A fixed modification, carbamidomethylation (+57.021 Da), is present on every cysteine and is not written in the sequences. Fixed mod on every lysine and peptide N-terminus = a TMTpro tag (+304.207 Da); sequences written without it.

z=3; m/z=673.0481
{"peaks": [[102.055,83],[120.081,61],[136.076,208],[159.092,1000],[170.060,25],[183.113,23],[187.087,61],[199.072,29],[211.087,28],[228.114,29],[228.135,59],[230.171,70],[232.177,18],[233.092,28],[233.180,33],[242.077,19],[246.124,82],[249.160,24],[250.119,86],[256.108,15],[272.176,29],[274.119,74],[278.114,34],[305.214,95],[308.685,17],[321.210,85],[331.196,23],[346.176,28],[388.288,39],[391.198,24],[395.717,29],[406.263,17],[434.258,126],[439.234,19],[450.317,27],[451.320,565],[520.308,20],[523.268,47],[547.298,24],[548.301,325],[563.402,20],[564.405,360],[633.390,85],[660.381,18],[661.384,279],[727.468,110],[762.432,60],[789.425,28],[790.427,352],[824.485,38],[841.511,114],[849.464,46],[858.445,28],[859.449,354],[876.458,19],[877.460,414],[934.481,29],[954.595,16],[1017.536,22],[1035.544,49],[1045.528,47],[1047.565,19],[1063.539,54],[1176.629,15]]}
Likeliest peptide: ENLESWLNYLK
Certainty: 0.99
PTMs: only the fixed ones | Calculated mass: 2016.1177 Da | Error: +2.4 ppm | Bond coverage: 10 of 10 | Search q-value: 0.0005 | Source protein: Guanine nucleotide-binding protein-like 3 (GNL3, Q9BVP2)
Annotation: 451.320 (y1 +K), 564.405 (y2 +L), 727.468 (y3 +Y), 841.511 (y4 +N), 954.595 (y5 +L), 434.258 (b1 +E), 548.301 (b2 +N), 661.384 (b3 +L), 790.427 (b4 +E), 877.460 (b5 +S), 1063.539 (b6 +W), 1176.629 (b7 +L), 824.485 (y4-NH3), 859.449 (b5-H2O), 1045.528 (b6-H2O), 406.263 (a1), 520.308 (a2), 633.390 (a3), 762.432 (a4), 849.464 (a5), 1035.544 (a6), 228.135 (internal NL), 246.124 (internal SW-CO), 250.119 (internal NY-CO), 256.108 (internal SW-H2O), 274.119 (internal SW), 278.114 (internal NY), 391.198 (internal LNY), 102.055 (imm E), 136.076 (imm Y), 159.092 (imm W), 305.214 (tag ion)

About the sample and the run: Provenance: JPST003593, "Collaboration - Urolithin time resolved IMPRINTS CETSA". Sample: Homo sapiens. Conditions of this sample: strain: HEK293; material: cells; fraction: 18. Cleaved with trypsin. MS instrument: Q Exactive | fragmentation: HCD.